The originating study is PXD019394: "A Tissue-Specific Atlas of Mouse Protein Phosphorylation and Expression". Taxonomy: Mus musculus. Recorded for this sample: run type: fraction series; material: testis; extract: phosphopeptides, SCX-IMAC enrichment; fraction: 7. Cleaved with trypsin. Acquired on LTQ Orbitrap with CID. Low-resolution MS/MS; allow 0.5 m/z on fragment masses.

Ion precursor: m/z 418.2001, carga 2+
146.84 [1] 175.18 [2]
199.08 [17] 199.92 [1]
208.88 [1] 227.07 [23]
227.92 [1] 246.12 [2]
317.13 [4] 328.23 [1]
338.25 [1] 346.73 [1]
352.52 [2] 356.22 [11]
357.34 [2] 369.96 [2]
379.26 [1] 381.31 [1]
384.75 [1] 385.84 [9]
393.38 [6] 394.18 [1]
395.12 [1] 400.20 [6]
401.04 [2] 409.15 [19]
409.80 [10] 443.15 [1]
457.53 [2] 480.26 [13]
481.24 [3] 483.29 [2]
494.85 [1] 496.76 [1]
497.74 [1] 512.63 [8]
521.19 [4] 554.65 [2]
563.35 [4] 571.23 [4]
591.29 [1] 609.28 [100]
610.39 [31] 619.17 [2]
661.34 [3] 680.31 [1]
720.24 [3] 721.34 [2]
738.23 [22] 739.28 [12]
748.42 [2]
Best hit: PEESFAR
Probability: 0.99
Formula: C36H54N10O13 | Theoretical neutral mass: 834.3872 Da | Protein match: Reticulophagy regulator 3 (Retreg3, Q9CQV4) | Location: 322-328 | Precursor neutral mass: 834.386 Da
Explained peaks:
| m/z | ion |
|---|---|
| 246.12 | y2 |
| 393.38 | y3 |
| 480.26 | y4 |
| 609.28 | y5 |
| 738.23 | y6 |
| 227.07 | b2 |
| 356.22 | b3 |
| 661.34 | b6 |
| 720.24 | y6-18 |
| 199.08 | a2 |
| 409.15 | prec-18^2 |
| 357.34 | b3 13C |
| 394.18 | y3 13C |
| 481.24 | y4 13C |
| 610.39 | y5 13C |
| 739.28 | y6 13C |